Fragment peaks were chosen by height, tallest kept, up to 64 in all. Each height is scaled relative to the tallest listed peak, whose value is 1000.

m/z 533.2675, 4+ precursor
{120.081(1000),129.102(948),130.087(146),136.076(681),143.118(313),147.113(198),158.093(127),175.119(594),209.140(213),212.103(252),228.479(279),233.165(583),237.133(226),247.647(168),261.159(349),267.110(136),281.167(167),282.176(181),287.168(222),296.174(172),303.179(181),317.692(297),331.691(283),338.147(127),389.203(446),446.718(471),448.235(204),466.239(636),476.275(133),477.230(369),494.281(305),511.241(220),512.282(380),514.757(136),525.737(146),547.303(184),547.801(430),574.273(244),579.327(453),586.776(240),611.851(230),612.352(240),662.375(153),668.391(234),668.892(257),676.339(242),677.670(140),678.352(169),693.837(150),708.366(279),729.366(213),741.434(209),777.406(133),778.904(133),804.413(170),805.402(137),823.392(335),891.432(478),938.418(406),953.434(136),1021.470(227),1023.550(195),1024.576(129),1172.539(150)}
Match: VAEHHVATLSGHSQEVCGLR
Chance of being right: 0.99
Close rivals: none in contention
Mods: none; Elemental formula: C89H144N30O29S; Precursor mass error: -1.3 ppm; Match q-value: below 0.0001; From protein: Cell division cycle protein 20 homolog (CDC20, Q12834); Location: 297-316; Organism: Homo sapiens
Peak labels:
{120.081(1000) "?",129.102(948) "?",130.087(146) "?",136.076(681) "?",143.118(313) "a2",147.113(198) "?",158.093(127) "y1-17",175.119(594) "y1",209.140(213) "?",212.103(252) "?",228.479(279) "?",233.165(583) "?",237.133(226) "?",247.647(168) "?",261.159(349) "?",267.110(136) "?",281.167(167) "?",282.176(181) "?",287.168(222) "?",296.174(172) "?",303.179(181) "?",317.692(297) "?",331.691(283) "?",338.147(127) "internal AEH",389.203(446) "?",446.718(471) "?",448.235(204) "y4",466.239(636) "?",476.275(133) "?",477.230(369) "?",494.281(305) "?",511.241(220) "?",512.282(380) "?",514.757(136) "y9^2",525.737(146) "?",547.303(184) "y5",547.801(430) "?",574.273(244) "b5",579.327(453) "?",586.776(240) "y11^2",611.851(230) "?",612.352(240) "?",662.375(153) "?",668.391(234) "?",668.892(257) "?",676.339(242) "y6",677.670(140) "y19^3",678.352(169) "?",693.837(150) "y13^2",708.366(279) "?",729.366(213) "y14^2",741.434(209) "?",777.406(133) "?",778.904(133) "y15^2",804.413(170) "y7",805.402(137) "?",823.392(335) "?",891.432(478) "y8",938.418(406) "?",953.434(136) "?",1021.470(227) "?",1023.550(195) "?",1024.576(129) "?",1172.539(150) "y11"}

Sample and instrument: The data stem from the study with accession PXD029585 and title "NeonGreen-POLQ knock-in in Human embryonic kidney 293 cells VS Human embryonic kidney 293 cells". The sample was sourced from Homo sapiens. Sample conditions: strain: HEK-293T; material: nuclear extract; extract: mNeonGreen-Trap immunoprecipitation. The proteins were cleaved with trypsin. Instrument used: Orbitrap Exploris 480. Fragmentation used: HCD.